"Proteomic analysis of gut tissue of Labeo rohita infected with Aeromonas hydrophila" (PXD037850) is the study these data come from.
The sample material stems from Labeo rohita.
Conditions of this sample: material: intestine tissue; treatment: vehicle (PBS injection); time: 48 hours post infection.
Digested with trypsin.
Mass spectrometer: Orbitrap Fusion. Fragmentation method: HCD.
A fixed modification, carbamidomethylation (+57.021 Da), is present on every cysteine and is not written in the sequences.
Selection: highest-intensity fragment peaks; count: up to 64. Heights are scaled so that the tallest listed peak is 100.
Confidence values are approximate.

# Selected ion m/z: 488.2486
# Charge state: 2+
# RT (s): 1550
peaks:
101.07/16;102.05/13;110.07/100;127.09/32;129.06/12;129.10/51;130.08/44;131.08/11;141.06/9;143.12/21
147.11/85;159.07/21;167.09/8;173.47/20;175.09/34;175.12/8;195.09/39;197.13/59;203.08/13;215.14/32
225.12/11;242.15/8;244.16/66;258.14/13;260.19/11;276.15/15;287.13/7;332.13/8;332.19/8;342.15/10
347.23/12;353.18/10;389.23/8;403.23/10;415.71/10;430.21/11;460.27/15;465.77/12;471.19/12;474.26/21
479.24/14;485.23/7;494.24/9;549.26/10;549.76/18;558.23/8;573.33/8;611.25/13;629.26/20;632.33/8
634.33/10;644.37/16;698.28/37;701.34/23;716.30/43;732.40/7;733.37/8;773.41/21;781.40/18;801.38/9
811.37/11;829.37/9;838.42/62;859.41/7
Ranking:
1) HGFESASIK (99%)
Monoisotopic mass: 974.4821 Da
Precursor error: +0.5 ppm
Share of listed intensity explained: 52%
Cleavages seen: 7 of 8
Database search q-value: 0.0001
Protein: Myosin-11-like isoform X1 (ROHU_015601, A0A498NNZ3)
Protein positions: 42-50
Species: Labeo rohita
Precursor neutral mass: 974.483 Da
Order taken from the database: S5-A6
Marked peaks: 110.07 (imm. H); 147.11 (y1+); 838.42 (y8+); 129.10 (y1-H2O+); 130.08 (y1-NH3+); 716.30 (b7+); 195.09 (b2+); 698.28 (b7-H2O+); 159.07 (SA internal); 629.26 (b6+); 781.40 (y7+); 479.24 (prec-H2O++); 611.25 (b6-H2O+); 102.05 (imm. E); 471.19 (b4+); 347.23 (y3+); 131.08 (SA-CO internal); 811.37 (b8-H2O+); 260.19 (y2+); 342.15 (b3+); 634.33 (y6+); 141.06 (SA-H2O internal); 829.37 (b8+); 801.38 (a8+); 167.09 (a2+)